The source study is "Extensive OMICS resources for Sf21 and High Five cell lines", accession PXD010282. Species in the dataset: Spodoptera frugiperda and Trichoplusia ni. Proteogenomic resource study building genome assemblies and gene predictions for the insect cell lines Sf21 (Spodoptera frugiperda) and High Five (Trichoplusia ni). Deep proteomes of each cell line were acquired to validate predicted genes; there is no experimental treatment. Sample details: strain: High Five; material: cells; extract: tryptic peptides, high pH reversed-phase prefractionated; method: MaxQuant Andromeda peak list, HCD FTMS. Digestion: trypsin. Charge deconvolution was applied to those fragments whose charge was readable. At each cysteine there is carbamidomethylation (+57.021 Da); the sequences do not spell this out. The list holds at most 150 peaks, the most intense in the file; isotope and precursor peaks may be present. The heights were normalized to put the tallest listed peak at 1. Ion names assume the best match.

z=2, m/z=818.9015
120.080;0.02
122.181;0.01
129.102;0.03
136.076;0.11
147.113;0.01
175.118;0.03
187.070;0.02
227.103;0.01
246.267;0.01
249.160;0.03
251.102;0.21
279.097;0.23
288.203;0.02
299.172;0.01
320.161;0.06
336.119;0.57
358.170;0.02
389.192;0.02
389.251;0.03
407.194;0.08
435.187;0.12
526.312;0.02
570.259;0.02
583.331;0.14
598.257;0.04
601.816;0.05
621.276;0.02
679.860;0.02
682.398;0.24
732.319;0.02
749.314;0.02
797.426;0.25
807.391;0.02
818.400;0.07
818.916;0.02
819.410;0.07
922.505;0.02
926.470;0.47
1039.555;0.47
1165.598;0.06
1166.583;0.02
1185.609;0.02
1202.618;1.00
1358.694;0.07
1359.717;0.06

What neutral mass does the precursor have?
First m/z − 1.00728, then × 2: 1635.788 Da.

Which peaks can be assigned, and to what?
136.076 = Y immonium, 175.118 = y1, 251.102 = a2, 279.097 = b2, 288.203 = y2, 320.161 = YGV internal, 336.119 = b3, 389.251 = y3, 407.194 = a4, 435.187 = b4, 526.312 = y4, 570.259 = a5, 583.331 = y5, 598.257 = b5, 601.816 = y10^2, 679.860 = y12^2, 682.398 = y6, 797.426 = y7, 926.470 = y8, 1039.555 = y9, 1202.618 = y10, 1358.694 = y12

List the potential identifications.
DYGVYLEDVGHTLR (firm)